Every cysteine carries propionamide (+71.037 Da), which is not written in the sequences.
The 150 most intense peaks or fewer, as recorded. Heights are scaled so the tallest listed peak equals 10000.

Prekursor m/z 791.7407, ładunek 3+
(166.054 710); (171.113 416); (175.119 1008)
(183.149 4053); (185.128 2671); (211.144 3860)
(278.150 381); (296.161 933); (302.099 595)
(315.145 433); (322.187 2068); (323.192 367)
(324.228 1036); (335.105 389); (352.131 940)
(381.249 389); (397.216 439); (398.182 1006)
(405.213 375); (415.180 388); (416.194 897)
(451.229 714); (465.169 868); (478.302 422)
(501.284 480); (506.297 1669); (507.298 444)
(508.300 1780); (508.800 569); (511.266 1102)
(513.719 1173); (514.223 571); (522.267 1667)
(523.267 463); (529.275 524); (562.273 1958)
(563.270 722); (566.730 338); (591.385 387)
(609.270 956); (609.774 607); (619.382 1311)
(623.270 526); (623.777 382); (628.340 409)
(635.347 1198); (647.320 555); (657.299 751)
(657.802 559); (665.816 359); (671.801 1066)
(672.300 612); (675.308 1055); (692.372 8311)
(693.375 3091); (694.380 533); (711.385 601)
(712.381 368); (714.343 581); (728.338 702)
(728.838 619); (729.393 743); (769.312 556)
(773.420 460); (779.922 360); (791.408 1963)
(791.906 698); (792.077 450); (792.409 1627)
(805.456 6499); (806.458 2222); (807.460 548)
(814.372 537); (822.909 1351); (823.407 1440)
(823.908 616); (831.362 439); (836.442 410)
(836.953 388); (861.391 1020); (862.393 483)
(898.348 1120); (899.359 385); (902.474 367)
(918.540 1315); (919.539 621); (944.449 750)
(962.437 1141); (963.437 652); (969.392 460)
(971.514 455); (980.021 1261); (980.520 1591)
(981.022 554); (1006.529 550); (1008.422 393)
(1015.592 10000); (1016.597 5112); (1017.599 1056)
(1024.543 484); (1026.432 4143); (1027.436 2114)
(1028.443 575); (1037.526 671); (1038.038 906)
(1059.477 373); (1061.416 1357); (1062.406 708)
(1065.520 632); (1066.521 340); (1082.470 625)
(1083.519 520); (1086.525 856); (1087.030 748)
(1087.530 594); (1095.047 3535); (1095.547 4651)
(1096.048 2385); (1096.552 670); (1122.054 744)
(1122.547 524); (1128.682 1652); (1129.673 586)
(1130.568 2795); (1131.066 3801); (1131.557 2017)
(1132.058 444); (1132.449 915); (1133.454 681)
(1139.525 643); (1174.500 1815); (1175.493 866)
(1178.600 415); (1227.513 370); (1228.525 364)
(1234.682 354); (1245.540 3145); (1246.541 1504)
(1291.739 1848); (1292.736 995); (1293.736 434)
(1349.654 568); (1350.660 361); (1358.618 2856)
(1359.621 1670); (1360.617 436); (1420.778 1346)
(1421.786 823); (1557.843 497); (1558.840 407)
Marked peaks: 175.119 y1 +R, 322.187 y2 +F, 451.229 y3 +E, 522.267 y4 +A, 635.347 y5 +L, 692.372 y6 +G, 805.456 y7 +L, 918.540 y8 +I, 1015.592 y9 +P, 508.300 y9^2+, 1128.682 y10 +L, 1291.739 y11 +Y, 1420.778 y12 +E, 1557.843 y13 +H, 836.442 y14^2+ +N, 980.021 y17^2+ +SSI, 1037.526 y18^2+ +D, 1095.047 y19^2+ +N[+0.9840], 1130.568 y20^2+ +A, 185.128 b2 +IA, 415.180 b4 +N[+0.9840]D, 1082.470 b10, 1245.540 b11 +Y, 623.270 b11^2+, 1358.618 b12 +L, 728.338 b13^2+ +P, 971.514 y17-NH3^2+, 1086.525 y19-NH3^2+, 1122.054 y20-NH3^2+, 1227.513 b11-H2O, 171.113 int LG, 183.149 int LP-CO, 211.144 int LP, 302.099 int AN[+0.9840]D, 324.228 int LPI, 381.249 int PILG, 323.192 y2 isotope, 508.800 y9^2+ isotope, 523.267 y4 isotope, 623.777 b11^2+ isotope, 693.375 y6 isotope, 694.380 y6 2nd isotope, 728.838 b13^2+ isotope, 806.458 y7 isotope, 807.460 y7 2nd isotope, 919.539 y8 isotope, 980.520 y17^2+ isotope, 981.022 y17^2+ 2nd isotope, 1016.597 y9 isotope, 1017.599 y9 2nd isotope, 1087.030 y19-NH3^2+ isotope, 1087.530 y19-NH3^2+ 2nd isotope, 1095.547 y19^2+ isotope, 1096.048 y19^2+ 2nd isotope, 1096.552 y19^2+ 3rd isotope, 1122.547 y20-NH3^2+ isotope, 1131.066 y20^2+ isotope, 1228.525 b11-H2O isotope, 1246.541 b11 isotope, 1292.736 y11 isotope, 1293.736 y11 2nd isotope, 1359.621 b12 isotope, 1360.617 b12 2nd isotope, 1421.786 y12 isotope, 1558.840 y13 isotope
Sequence: IAN[+0.9840]DSSINHEYLPILGLAEFR, 0.99
Elemental formula: C107H165N27O34 | Precursor mass error: -0.4 ppm | Share of listed intensity explained: 62% | Backbone bonds with an ion: 18 of 20 | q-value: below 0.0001 | Protein: Aspartate aminotransferase, cytoplasmic (GOT1, P33097) | Taxon: Bos taurus

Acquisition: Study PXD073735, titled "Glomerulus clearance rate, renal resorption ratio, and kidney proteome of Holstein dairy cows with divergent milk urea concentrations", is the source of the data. The biological material was derived from Bos taurus. Recorded for this sample: strain: German Holstein; material: kidney cortex and medulla; medium: total mixed ration, 15% crude protein. The protein sample was treated with trypsin for digestion. Data were collected on Q Exactive HF.